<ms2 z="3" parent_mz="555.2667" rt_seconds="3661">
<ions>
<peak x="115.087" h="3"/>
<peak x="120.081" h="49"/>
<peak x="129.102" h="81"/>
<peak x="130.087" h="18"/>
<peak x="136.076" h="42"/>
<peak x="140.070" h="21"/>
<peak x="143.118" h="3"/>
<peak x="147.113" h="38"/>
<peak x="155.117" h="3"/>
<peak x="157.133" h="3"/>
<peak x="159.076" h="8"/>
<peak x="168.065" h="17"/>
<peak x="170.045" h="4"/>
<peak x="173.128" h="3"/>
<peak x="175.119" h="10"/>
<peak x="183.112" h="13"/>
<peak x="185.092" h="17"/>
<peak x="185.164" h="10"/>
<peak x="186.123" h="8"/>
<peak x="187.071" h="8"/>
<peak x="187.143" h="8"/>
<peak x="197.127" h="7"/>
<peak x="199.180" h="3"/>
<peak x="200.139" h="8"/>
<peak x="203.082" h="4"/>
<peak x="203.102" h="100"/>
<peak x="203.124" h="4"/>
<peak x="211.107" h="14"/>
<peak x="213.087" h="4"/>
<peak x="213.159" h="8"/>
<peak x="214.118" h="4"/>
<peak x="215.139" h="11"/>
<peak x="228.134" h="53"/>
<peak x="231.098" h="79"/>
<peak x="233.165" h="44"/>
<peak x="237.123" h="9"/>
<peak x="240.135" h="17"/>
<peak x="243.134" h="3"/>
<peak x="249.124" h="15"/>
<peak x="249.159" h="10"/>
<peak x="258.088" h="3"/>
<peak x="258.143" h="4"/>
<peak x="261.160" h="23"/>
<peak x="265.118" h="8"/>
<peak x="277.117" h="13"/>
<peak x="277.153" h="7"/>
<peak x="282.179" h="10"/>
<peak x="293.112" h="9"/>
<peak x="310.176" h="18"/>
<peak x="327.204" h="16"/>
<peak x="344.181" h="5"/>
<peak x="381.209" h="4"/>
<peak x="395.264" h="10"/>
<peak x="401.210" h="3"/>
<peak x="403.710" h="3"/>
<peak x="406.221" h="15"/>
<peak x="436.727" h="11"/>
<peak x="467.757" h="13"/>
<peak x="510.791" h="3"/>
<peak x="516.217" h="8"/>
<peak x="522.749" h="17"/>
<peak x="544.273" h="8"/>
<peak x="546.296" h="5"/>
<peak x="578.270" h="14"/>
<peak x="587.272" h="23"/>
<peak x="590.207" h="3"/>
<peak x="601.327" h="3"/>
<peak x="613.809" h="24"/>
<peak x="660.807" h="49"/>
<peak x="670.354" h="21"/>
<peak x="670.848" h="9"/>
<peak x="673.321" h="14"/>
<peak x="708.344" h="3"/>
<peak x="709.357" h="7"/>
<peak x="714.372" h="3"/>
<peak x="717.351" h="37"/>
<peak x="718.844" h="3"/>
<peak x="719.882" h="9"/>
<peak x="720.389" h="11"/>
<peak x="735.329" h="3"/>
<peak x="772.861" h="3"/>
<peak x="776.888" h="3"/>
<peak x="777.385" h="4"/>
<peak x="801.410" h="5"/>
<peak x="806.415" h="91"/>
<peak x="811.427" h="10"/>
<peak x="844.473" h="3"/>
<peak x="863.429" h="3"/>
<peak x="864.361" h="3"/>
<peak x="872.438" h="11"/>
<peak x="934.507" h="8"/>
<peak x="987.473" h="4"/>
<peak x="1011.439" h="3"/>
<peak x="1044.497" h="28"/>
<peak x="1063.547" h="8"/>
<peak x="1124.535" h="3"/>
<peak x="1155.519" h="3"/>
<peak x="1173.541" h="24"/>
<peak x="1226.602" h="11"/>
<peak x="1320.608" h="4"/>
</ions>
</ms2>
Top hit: TELFEGDAKEYAYK
Estimated probability: 99%
Alternative assignments: -
Mods: none; Calculated monoisotopic mass: 1662.7777 Da; Error: +0.3 ppm; Explained intensity: 60%; Precursor neutral mass: 1662.778 Da; Residues the ladder does not order: T1-E2
Ion assignments: 120.081 -> F immonium | 129.102 -> y1-H2O | 130.087 -> y1-NH3 | 136.076 -> Y immonium | 147.113 -> y1 | 159.076 -> int(EG-CO) | 187.071 -> int(EG) | 200.139 -> int(AK) | 203.102 -> a2 | 213.087 -> b2-H2O | 215.139 -> int(EL-CO) | 231.098 -> b2 | 233.165 -> int(LF-CO) | 240.135 -> int(KE-H2O) | 243.134 -> int(EL) | 249.124 -> int(FE-CO) | 258.143 -> int(KE) | 261.160 -> int(LF) | 265.118 -> int(EY-CO) | 277.117 -> int(FE) | 293.112 -> int(EY) | 310.176 -> y2 | 344.181 -> b3 | 381.209 -> y3 | 401.210 -> y6 2+ | 436.727 -> y7 2+ | 522.749 -> y9 2+ | 544.273 -> y4 | 578.270 -> y10-H2O 2+ | 587.272 -> y10 2+ | 660.807 -> y11 2+ | 673.321 -> y5 | 708.344 -> y12-H2O 2+ | 717.351 -> y12 2+ | 772.861 -> y13-H2O 2+ | 801.410 -> y6 | 872.438 -> y7 | 987.473 -> y8 | 1044.497 -> y9 | 1155.519 -> y10-H2O | 1173.541 -> y10 | 1320.608 -> y11

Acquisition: enzyme=trypsin.